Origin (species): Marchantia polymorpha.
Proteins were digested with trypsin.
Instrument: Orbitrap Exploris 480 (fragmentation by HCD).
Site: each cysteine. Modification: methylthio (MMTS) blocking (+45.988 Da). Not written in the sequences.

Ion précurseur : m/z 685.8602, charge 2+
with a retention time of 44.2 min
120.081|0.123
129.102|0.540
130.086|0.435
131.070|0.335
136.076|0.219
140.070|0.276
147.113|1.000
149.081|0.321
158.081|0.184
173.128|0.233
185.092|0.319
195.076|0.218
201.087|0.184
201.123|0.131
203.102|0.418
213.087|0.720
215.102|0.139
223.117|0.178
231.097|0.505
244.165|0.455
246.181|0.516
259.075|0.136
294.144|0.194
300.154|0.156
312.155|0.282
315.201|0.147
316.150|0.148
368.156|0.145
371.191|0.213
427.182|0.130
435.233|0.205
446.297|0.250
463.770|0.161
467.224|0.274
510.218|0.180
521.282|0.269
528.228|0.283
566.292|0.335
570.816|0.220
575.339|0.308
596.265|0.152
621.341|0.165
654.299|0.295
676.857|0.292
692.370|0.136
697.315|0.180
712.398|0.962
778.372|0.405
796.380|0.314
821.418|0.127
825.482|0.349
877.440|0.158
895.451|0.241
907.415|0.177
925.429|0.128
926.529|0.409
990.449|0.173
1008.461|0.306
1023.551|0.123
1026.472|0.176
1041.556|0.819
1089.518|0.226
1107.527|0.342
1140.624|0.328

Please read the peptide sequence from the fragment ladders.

The uncharged mass of the precursor at m/z 685.8602 (2+) is 1369.706 Da.

y ions: C-terminus first, starting mass water plus a proton (19.018):
y1 147.113: +128.095 = K
y2 246.181: +99.068 = V
y4 446.297: +200.116 = a gap that may be L/I + S, or T + V (this step gives no order)
y5 575.339: +129.042 = E
y6 712.398: +137.059 = H
y7 825.482: +113.084 = L/I
y8 926.529: +101.047 = T
y9 1041.556: +115.027 = D
y10 1140.624: +99.068 = V
From the last y ion up to MH+: 230.09 = a gap that may be E + T, or M + V (this step gives no order)

Start at 1.007 (a proton) and follow the b series from the N-terminus:
b2 231.097: +230.090 = a gap that may be E + T, or M + V (this step gives no order)
b 796.380: +565.283 = an unread stretch
b 925.429: +129.049 = E
b 1026.472: +101.043 = T
From the final b ion to the whole peptide (MH+ minus water): 326.23 = an unread stretch

Joining the ladders at b 1026.472 and y 246.181: 99.07 = V

These steps get as far as [230.090]VDTLHETVVK, leaving the gaps open. Read L as L or I.

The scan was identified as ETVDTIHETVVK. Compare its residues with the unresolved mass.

230.090 = ET (calculated 230.090)
Its calculated mass is 1369.709 Da, and the precursor gives 1369.706.

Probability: 99%
Interpreted peaks:
y(1)	147.113
y(6)	712.398
y(9)	1041.556
b(2)-18	213.087
y(1)-18	129.102
y(2)	246.181
b(2)	231.097
y(1)-17	130.086
a(2)	203.102
y(8)	926.529
b(7)-18	778.372
y(7)	825.482
b(10)-18	1107.527
y(10)	1140.624
b(7)	796.380
y(5)	575.339
b(9)-18	1008.461
precursor-18^2	676.857
b(5)-18	528.228
b(3)-18	312.155
int(DTIH)	467.224
y(9)^2	521.282
y(4)	446.297
int(TV-28)	173.128
y(10)^2	570.816
b(8)-18	907.415
b(9)	1026.472
y(11)^2	621.341
y(8)^2	463.770
int(TVD)	316.150
int(HET)	368.156
int(VD)	215.102
int(TV)	201.123
b(4)-18	427.182
b(8)	925.429
y(9)-18	1023.551